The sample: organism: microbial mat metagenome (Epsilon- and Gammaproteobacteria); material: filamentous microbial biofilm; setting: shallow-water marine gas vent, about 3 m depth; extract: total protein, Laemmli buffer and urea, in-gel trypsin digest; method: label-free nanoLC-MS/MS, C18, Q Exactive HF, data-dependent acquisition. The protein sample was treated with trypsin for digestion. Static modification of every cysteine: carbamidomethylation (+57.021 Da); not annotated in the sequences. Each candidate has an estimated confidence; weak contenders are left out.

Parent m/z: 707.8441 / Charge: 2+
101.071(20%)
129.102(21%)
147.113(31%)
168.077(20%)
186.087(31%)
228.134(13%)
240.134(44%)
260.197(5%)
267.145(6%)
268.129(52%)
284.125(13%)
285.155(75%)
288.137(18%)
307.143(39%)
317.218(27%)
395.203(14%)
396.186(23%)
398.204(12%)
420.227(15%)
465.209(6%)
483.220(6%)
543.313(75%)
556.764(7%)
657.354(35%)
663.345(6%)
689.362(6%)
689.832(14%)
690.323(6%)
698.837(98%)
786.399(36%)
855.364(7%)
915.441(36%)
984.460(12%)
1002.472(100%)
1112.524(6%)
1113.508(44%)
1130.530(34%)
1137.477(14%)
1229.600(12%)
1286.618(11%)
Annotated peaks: no assignments
Sequences that fit: no reliable match
Precursor neutral mass: 1413.674 Da